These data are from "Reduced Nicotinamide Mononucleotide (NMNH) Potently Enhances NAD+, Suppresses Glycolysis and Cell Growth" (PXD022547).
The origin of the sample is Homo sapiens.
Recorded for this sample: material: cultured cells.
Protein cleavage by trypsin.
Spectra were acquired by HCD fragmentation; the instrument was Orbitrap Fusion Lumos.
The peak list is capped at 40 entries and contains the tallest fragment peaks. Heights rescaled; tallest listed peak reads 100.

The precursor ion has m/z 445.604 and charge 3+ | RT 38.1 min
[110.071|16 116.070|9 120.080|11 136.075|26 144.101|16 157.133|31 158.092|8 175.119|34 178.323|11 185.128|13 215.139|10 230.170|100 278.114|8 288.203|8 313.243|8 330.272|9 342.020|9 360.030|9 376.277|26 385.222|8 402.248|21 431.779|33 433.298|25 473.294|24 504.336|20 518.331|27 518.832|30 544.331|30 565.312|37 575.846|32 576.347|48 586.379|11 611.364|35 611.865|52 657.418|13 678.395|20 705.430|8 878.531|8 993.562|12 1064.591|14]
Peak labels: 175.119 is y1 | 288.203 is y2 | 402.248 is y3 | 565.312 is y4 | 678.395 is y5 | 518.331 is y6 2+ | 575.846 is y7 2+ | 611.364 is y8 2+ | 185.128 is b2 | 657.418 is b4 | 158.092 is y1-NH3 | 385.222 is y3-NH3 | 157.133 is a2 | 544.331 is internal-ADK(+229.16) | 586.379 is internal-DK(+229.16)L | 136.075 is imm. Y | 230.170 is intact tag | 518.832 is y6 2+ M+1 | 611.865 is y8 2+ M+1
Leading candidate: LADK(+229.16)LYNLR
Probability: 0.99
Chemical formula: C58[13C]4H104N15[15N]O16
Calculated mass: 1333.7921 Da
Explained intensity: 62%
Backbone bonds with an ion: 8 of 8
Protein: Guanosine-3',5'-bis(diphosphate) 3'-pyrophosphohydrolase MESH1 (HDDC3, Q8N4P3)
Organism: Homo sapiens